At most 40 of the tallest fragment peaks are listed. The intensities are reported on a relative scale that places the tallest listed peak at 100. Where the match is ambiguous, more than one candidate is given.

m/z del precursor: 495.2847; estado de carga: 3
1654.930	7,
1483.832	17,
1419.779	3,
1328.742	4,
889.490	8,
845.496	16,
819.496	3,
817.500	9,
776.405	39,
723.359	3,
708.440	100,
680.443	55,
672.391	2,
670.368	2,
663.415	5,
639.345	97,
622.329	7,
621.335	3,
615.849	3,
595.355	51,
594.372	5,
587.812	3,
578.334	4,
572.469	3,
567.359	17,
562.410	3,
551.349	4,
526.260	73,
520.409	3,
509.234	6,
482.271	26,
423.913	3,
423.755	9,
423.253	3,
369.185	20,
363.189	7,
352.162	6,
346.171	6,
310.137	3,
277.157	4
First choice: RPDLILHIYTSR
Confidence: 99%
Also possible: -
Calculated mass: 1482.8307 Da
Mass error: +1.1 ppm
Share of listed intensity explained: 87%
Bonds covered: 7 of 11
Protein match: DNA dC->dU-editing enzyme APOBEC-3 (Apobec3, Q99J72)
Residues: 341-352
Taxon: Mus musculus
Cleavage: one end was not made by the enzyme
Fragment assignments: 526.260 -> y4 | 639.345 -> y5 +I | 776.405 -> y6 +H | 889.490 -> y7 +L | 615.849 -> y10++ +DLI | 369.185 -> b3 +RPD | 482.271 -> b4 +L | 595.355 -> b5 +I | 708.440 -> b6 +L | 845.496 -> b7 +H | 423.253 -> b7++ | 346.171 -> y3-NH3 | 509.234 -> y4-NH3 | 621.335 -> y5-H2O | 352.162 -> b3-NH3 | 578.334 -> b5-NH3 | 567.359 -> a5 | 680.443 -> a6 | 817.500 -> a7 | 1483.832 -> prec

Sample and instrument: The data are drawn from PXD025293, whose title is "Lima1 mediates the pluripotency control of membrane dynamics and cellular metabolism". Sample species: Mus musculus. Sample conditions: treatment: proximity-dependent biotinylation of Lima1 interactors; extract: anti-biotin antibody enrichment of biotinylated peptides. For digestion, trypsin was used. Acquisition instrument: timsTOF Pro. Processing: isotope clusters collapsed and converted to charge 1; other peaks left as measured.